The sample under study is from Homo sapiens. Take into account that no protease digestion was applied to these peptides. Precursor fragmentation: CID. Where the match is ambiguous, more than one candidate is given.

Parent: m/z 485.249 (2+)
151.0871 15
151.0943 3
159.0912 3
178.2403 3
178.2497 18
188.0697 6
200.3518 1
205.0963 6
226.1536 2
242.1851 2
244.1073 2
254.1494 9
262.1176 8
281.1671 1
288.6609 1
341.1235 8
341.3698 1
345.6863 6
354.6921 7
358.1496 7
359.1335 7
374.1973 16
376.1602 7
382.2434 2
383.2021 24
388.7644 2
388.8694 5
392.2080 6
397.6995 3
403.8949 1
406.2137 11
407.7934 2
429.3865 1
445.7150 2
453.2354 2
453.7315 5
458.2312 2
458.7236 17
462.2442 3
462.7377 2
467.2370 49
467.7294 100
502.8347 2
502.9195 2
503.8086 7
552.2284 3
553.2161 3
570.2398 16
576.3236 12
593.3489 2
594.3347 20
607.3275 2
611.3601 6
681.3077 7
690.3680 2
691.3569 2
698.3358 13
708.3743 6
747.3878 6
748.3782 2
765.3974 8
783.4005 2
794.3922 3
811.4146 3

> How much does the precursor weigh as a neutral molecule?
It comes to 968.483 Da, via (m/z − 1.00728) × 2.

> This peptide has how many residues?
Residue count: 9.

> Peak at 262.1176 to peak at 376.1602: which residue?
Observed difference: 114.0426. Matching residue: asparagine (N). Residue mass: 114.0429.

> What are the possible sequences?
* GTLKGHNGW 99%

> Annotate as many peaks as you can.
159.0912 imm. W, 205.0963 y1, 242.1851 internal LK, 244.1073 y2-H2O, 254.1494 b3-H2O, 262.1176 y2, 345.6863 b7-H2O 2+, 354.6921 b7 2+, 358.1496 y3-H2O, 359.1335 y3-NH3, 374.1973 b8-H2O 2+, 376.1602 y3, 382.2434 b4-H2O, 383.2021 b8 2+, 397.6995 y7-NH3 2+, 406.2137 y7 2+, 553.2161 y5-NH3, 570.2398 y5, 576.3236 b6-H2O, 594.3347 b6, 681.3077 y6-NH3, 690.3680 b7-H2O, 698.3358 y6, 708.3743 b7, 747.3878 b8-H2O, 748.3782 b8-NH3, 765.3974 b8, 794.3922 y7-NH3, 811.4146 y7

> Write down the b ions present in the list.
b6, b7 and b8.